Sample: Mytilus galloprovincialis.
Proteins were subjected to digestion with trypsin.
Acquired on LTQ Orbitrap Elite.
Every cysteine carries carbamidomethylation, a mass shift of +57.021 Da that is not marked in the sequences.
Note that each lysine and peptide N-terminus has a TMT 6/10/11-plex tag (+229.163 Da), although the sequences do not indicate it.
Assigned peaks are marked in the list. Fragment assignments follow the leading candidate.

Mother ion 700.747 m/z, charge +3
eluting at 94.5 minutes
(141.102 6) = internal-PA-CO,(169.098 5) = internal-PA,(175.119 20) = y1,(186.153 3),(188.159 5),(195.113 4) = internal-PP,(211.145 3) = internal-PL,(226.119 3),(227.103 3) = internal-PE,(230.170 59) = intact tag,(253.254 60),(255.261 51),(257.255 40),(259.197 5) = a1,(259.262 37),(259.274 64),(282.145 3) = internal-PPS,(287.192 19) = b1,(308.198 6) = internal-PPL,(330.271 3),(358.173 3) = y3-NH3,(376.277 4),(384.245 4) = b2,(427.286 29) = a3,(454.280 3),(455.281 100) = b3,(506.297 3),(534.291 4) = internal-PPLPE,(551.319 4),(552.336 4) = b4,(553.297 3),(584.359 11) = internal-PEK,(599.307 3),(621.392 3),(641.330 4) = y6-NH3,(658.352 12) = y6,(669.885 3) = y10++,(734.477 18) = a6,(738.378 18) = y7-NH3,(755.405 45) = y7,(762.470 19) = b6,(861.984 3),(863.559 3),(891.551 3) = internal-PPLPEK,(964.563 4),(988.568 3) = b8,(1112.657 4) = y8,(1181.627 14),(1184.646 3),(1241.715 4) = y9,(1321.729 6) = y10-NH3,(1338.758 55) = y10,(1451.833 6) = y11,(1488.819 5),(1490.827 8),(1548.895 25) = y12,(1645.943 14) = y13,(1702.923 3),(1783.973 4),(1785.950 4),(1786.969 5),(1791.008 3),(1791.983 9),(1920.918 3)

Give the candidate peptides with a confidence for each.
  GPAPPLPEKPPSVAER (confidence 0.99)

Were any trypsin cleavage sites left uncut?
None.

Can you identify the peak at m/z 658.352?
m/z 658.352 represents y6, namely the last 6 residues (PSVAER), charge 1+.